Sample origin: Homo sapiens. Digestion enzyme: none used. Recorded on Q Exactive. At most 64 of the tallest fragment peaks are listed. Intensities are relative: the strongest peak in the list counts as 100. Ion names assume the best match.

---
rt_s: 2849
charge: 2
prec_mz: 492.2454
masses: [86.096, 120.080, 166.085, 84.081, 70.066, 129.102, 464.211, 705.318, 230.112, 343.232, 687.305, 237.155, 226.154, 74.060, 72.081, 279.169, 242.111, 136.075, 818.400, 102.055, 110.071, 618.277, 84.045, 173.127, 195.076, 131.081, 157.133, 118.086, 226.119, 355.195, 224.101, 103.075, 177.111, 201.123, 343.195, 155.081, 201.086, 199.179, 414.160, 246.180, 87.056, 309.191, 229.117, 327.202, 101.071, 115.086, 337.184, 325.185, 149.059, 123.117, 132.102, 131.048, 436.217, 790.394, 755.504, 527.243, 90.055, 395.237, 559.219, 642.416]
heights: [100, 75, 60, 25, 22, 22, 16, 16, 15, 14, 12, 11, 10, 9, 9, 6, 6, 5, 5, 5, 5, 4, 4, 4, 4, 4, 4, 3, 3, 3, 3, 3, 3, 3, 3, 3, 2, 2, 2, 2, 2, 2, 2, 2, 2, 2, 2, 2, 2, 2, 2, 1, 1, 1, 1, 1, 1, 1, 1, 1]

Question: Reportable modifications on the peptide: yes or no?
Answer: No, none.

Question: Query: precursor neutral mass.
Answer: 982.476 Da, the result of (m/z minus 1.00728) times 2.

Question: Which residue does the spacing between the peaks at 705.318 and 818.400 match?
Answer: The difference is 113.082, which corresponds to leucine or isoleucine (L/I), residue mass 113.084.

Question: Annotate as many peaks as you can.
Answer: {"imm(L/I)": 86.096, "imm(F)": 120.080, "y1": 166.085, "imm(K-NH3)": 84.081, "imm(P)": 70.066, "b4": 464.211, "b7": 705.318, "b7-H2O": 687.305, "y2": 279.169, "internal PGS": 242.111, "imm(Y)": 136.075, "b8": 818.400, "internal SL-CO": 173.127, "internal PGSL": 355.195, "internal PGS-H2O": 224.101, "internal SL": 201.123, "internal PG": 155.081, "a4": 436.217}

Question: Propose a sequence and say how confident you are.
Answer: KYGDPGSLF, 98%

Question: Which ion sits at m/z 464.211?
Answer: m/z 464.211 is due to b4, that is, the first 4 residues (KYGD), charge 1+.

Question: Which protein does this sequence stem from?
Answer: Integrin alpha-6 (ITGA6, P23229), residues 36 to 44.